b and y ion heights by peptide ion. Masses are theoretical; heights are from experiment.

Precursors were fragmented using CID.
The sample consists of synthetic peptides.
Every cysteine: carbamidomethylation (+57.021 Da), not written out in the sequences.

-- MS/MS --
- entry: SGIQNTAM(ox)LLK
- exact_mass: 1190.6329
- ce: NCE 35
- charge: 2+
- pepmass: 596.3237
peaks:
258.145 <20> <b3>
260.197 <12> <y2>
296.180 <1> <y5++>
346.704 <1> <y6++>
373.281 <18> <y3>
386.203 <18> <b4>
403.726 <1> <y7++>
467.755 <45> <y8++>
500.246 <17> <b5>
520.316 <23> <y4>
524.297 <40> <y9++>
552.808 <5> <y10++>
591.353 <10> <y5>
601.294 <1> <b6>
672.331 <4> <b7>
692.401 <36> <y6>
806.444 <100> <y7>
819.367 <9> <b8>
932.451 <18> <b9>
934.503 <60> <y8>
1045.535 <68> <b10>
1047.587 <2> <y9>
1104.608 <1> <y10>

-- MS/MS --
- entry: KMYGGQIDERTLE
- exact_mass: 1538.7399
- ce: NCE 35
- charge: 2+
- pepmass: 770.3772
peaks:
260.143 <3> <b2>
261.145 <1> <y2>
333.157 <1> <b6++>
362.192 <1> <y3>
389.699 <1> <b7++>
423.206 <3> <b3>
438.227 <1> <y7++>
447.213 <1> <b8++>
480.228 <2> <b4>
502.256 <1> <y8++>
511.734 <1> <b9++>
518.293 <14> <y4>
537.249 <3> <b5>
589.785 <4> <b10++>
640.309 <11> <b11++>
640.810 <11> <y11++>
647.336 <100> <y5>
665.308 <6> <b6>
696.851 <45> <b12++>
706.330 <9> <y12++>
762.363 <22> <y6>
778.392 <4> <b7>
875.447 <18> <y7>
893.419 <78> <b8>
1003.505 <5> <y8>
1022.461 <7> <b9>
1060.527 <13> <y9>
1117.548 <33> <y10>
1178.562 <2> <b10>
1279.610 <1> <b11>
1280.612 <47> <y11>
1392.694 <1> <b12>
1411.652 <22> <y12>

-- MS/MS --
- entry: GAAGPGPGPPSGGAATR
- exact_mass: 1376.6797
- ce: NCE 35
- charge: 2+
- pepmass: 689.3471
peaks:
200.103 <1> <b3>
257.124 <1> <b4>
276.167 <2> <y2>
347.204 <2> <y3>
354.177 <1> <b5>
407.214 <4> <y9++>
411.199 <8> <b6>
418.241 <1> <y4>
435.725 <1> <y10++>
475.262 <2> <y5>
484.251 <15> <y11++>
508.251 <1> <b7>
512.762 <4> <y12++>
532.284 <5> <y6>
561.289 <100> <y13++>
565.273 <5> <b8>
589.799 <66> <y14++>
619.316 <1> <y7>
625.318 <32> <y15++>
660.836 <1> <y16++>
662.326 <1> <b9>
716.369 <5> <y8>
759.378 <1> <b10>
813.421 <27> <y9>
846.410 <2> <b11>
870.443 <4> <y10>
903.432 <1> <b12>
960.453 <1> <b13>
967.496 <34> <y11>
1024.517 <5> <y12>
1031.490 <2> <b14>
1102.528 <2> <b15>
1121.570 <7> <y13>
1178.591 <1> <y14>
1203.575 <2> <b16>
1249.628 <1> <y15>

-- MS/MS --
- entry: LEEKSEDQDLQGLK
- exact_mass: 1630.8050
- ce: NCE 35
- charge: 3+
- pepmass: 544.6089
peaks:
159.113 <1> <y3++>
223.142 <1> <y4++>
243.134 <14> <b2>
260.197 <1> <y2>
279.684 <1> <y5++>
294.155 <1> <b5++>
317.218 <4> <y3>
337.198 <1> <y6++>
358.677 <1> <b6++>
372.177 <1> <b3>
401.227 <2> <y7++>
416.190 <3> <b7++>
445.277 <5> <y4>
458.740 <1> <y8++>
480.219 <3> <b8++>
500.271 <1> <b4>
523.262 <2> <y9++>
537.733 <2> <b9++>
558.361 <7> <y5>
566.778 <1> <y10++>
587.304 <1> <b5>
594.275 <2> <b10++>
630.825 <7> <y11++>
658.304 <2> <b11++>
673.388 <12> <y6>
686.815 <26> <b12++>
695.346 <100> <y12++>
716.346 <3> <b6>
743.357 <2> <b13++>
759.868 <31> <y13++>
801.446 <4> <y7>
831.373 <2> <b7>
916.473 <1> <y8>
959.432 <1> <b8>
1045.516 <1> <y9>
1074.459 <1> <b9>
1132.548 <1> <y10>
1187.543 <1> <b10>
1315.601 <1> <b11>
1372.623 <1> <b12>

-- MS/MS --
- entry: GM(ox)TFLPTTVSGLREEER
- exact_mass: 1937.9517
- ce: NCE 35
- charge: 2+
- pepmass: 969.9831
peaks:
304.162 <61> <y2>
433.204 <26> <y3>
453.180 <9> <b4>
488.246 <5> <y8++>
537.781 <7> <y9++>
562.247 <25> <y4>
566.264 <11> <b5>
588.304 <13> <y10++>
687.355 <53> <y12++>
689.363 <7> <b13++>
718.348 <11> <y5>
743.897 <53> <y13++>
764.365 <5> <b7>
817.431 <46> <y14++>
818.406 <18> <b15++>
831.432 <17> <y6>
865.412 <17> <b8>
867.955 <76> <y15++>
882.927 <25> <b16++>
888.453 <37> <y7>
941.472 <62> <y16++>
1074.554 <13> <y9>
1108.534 <4> <b11>
1175.601 <14> <y10>
1221.618 <6> <b12>
1276.649 <1> <y11>
1373.702 <51> <y12>
1377.719 <19> <b13>
1486.786 <13> <y13>
1506.762 <32> <b14>
1635.805 <100> <b15>
1734.902 <1> <y15>
1764.847 <45> <b16>

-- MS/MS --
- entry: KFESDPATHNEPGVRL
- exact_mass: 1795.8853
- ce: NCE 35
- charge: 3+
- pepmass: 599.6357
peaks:
194.139 <1> <y3++>
203.110 <1> <b3++>
271.176 <1> <y5++>
276.171 <2> <b2>
288.203 <4> <y2>
304.140 <1> <b5++>
352.666 <1> <b6++>
387.271 <4> <y3>
388.185 <2> <b7++>
405.213 <3> <b3>
438.709 <1> <b8++>
444.293 <2> <y4>
461.249 <13> <y8++>
492.245 <1> <b4>
507.238 <5> <b9++>
511.773 <16> <y9++>
541.346 <56> <y5>
547.291 <7> <y10++>
595.817 <1> <y11++>
607.272 <34> <b5>
628.781 <15> <b11++>
653.331 <2> <y12++>
670.388 <12> <y6>
677.307 <1> <b12++>
696.847 <12> <y13++>
704.325 <1> <b6>
705.818 <1> <b13++>
755.352 <1> <b14++>
761.368 <25> <y14++>
775.362 <3> <b7>
784.431 <27> <y7>
833.403 <1> <b15++>
834.902 <100> <y15++>
876.410 <5> <b8>
921.490 <7> <y8>
1013.469 <1> <b9>
1022.538 <3> <y9>
1093.575 <1> <y10>
1190.628 <2> <y11>
1256.554 <1> <b11>
1305.655 <1> <y12>
1392.687 <1> <y13>

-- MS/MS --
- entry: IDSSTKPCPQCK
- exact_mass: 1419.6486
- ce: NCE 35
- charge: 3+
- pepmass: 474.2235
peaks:
147.113 <1> <y1>
218.105 <1> <y3++>
229.118 <75> <b2>
266.631 <2> <y4++>
307.143 <1> <y2>
316.150 <6> <b3>
316.666 <6> <b6++>
346.646 <1> <y5++>
365.193 <1> <b7++>
403.182 <1> <b4>
435.202 <1> <y3>
445.208 <1> <b8++>
459.220 <8> <y7++>
493.734 <1> <b9++>
504.230 <1> <b5>
532.255 <9> <y4>
596.776 <6> <y10++>
632.325 <1> <b6>
637.779 <2> <b11++>
654.290 <100> <y11++>
692.285 <1> <y5>
729.378 <1> <b7>
789.338 <7> <y6>
889.408 <1> <b8>
917.433 <1> <y7>
1018.481 <1> <y8>
1114.520 <1> <b10>

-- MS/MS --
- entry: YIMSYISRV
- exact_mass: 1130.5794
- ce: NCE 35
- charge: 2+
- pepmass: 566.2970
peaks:
274.187 <6> <y2>
277.155 <39> <b2>
319.187 <1> <y5++>
361.219 <22> <y3>
408.195 <10> <b3>
428.223 <10> <y7++>
474.303 <39> <y4>
484.765 <11> <y8++>
495.227 <20> <b4>
507.758 <88> <b8++>
637.367 <18> <y5>
658.291 <12> <b5>
724.399 <38> <y6>
771.375 <10> <b6>
855.439 <100> <y7>
858.407 <5> <b7>
968.523 <1> <y8>
1014.508 <13> <b8>

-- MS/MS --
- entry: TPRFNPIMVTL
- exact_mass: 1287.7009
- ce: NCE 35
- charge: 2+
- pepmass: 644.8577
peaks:
199.108 <1> <b2>
233.150 <15> <y2>
332.218 <6> <y3>
355.209 <1> <b3>
357.190 <1> <b6++>
413.732 <3> <b7++>
463.258 <6> <y4>
479.252 <25> <b8++>
502.277 <2> <b4>
528.787 <44> <b9++>
579.310 <100> <b10++>
594.334 <1> <y10++>
616.320 <23> <b5>
673.395 <4> <y6>
713.373 <1> <b6>
787.438 <2> <y7>
826.457 <12> <b7>
934.507 <1> <y8>
957.497 <19> <b8>
1056.566 <36> <b9>
1090.608 <1> <y9>
1157.614 <2> <b10>

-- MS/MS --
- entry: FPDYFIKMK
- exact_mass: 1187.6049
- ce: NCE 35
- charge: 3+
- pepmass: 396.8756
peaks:
147.113 <1> <y1>
203.628 <1> <y3++>
245.128 <2> <b2>
260.170 <1> <y4++>
278.153 <1> <y2>
333.704 <1> <y5++>
360.155 <3> <b3>
406.248 <3> <y3>
415.236 <5> <y6++>
456.237 <2> <b7++>
472.749 <19> <y7++>
519.332 <4> <y4>
521.276 <100> <y8++>
521.757 <100> <b8++>
523.219 <4> <b4>
666.401 <2> <y5>
670.287 <2> <b5>
783.371 <1> <b6>
829.464 <2> <y6>
911.466 <1> <b7>
944.491 <1> <y7>

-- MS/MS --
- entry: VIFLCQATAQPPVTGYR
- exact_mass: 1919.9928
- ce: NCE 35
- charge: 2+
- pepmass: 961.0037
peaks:
338.182 <1> <y2>
360.228 <1> <b3>
395.204 <2> <y3>
459.246 <1> <y8++>
473.312 <1> <b4>
496.251 <6> <y4>
545.288 <1> <y10++>
595.320 <1> <y5>
633.343 <1> <b5>
692.373 <2> <y6>
724.851 <1> <y13++>
761.401 <2> <b6>
789.425 <100> <y7>
832.439 <5> <b7>
854.927 <1> <y15++>
911.469 <1> <y16++>
917.484 <19> <y8>
933.486 <5> <b8>
988.521 <8> <y9>
1004.523 <16> <b9>
1089.569 <7> <y10>
1132.582 <43> <b10>
1160.606 <3> <y11>
1229.635 <1> <b11>
1288.664 <1> <y12>
1326.688 <1> <b12>
1425.756 <2> <b13>
1448.695 <1> <y13>
1526.804 <1> <b14>
1561.779 <1> <y14>
1583.825 <1> <b15>
1708.848 <1> <y15>
1746.888 <1> <b16>

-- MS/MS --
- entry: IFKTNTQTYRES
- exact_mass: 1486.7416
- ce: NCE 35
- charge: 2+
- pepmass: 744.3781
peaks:
261.160 <5> <b2>
353.200 <1> <b6++>
389.255 <6> <b3>
391.194 <11> <y3>
392.185 <1> <y6++>
490.302 <13> <b4>
550.254 <1> <y9++>
554.257 <12> <y4>
604.345 <7> <b5>
614.302 <100> <y10++>
627.336 <13> <b10++>
655.305 <18> <y5>
687.836 <30> <y11++>
691.857 <28> <b11++>
705.393 <3> <b6>
783.363 <13> <y6>
833.452 <4> <b7>
884.411 <16> <y7>
934.499 <4> <b8>
998.454 <34> <y8>
1097.563 <5> <b9>
1099.501 <71> <y9>
1227.596 <11> <y10>
1253.664 <1> <b10>
1374.665 <1> <y11>

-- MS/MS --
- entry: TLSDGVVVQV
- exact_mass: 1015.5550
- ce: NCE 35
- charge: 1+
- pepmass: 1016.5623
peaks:
302.171 <1> <b3>
345.213 <3> <y3>
417.198 <4> <b4>
444.282 <11> <y4>
474.219 <1> <b5>
543.350 <3> <y5>
573.288 <22> <b6>
600.372 <6> <y6>
672.356 <64> <b7>
715.398 <5> <y7>
771.425 <100> <b8>
802.430 <22> <y8>
899.483 <84> <b9>
915.515 <1> <y9>

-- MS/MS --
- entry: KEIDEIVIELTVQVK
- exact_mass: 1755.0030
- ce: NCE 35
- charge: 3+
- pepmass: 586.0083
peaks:
186.118 <1> <b3++>
237.158 <1> <y4++>
246.181 <8> <y2>
258.145 <3> <b2>
287.682 <1> <y5++>
308.153 <1> <b5++>
344.224 <8> <y6++>
364.695 <1> <b6++>
371.229 <6> <b3>
374.240 <21> <y3>
408.745 <7> <y7++>
414.229 <25> <b7++>
465.287 <32> <y8++>
470.771 <36> <b8++>
473.308 <75> <y4>
486.256 <7> <b4>
514.821 <11> <y9++>
535.292 <61> <b9++>
571.363 <25> <y10++>
574.356 <100> <y5>
591.834 <10> <b10++>
615.298 <8> <b5>
642.358 <75> <b11++>
687.440 <38> <y6>
691.893 <7> <b12++>
693.398 <5> <y12++>
728.383 <29> <b6>
749.940 <9> <y13++>
755.922 <36> <b13++>
805.456 <76> <b14++>
814.461 <8> <y14++>
816.483 <33> <y7>
827.451 <55> <b7>
929.567 <15> <y8>
940.535 <14> <b8>
1028.635 <1> <y9>
1069.578 <17> <b9>
1141.719 <1> <y10>
1182.662 <2> <b10>
1382.778 <1> <b12>
1385.789 <1> <y12>
1510.836 <1> <b13>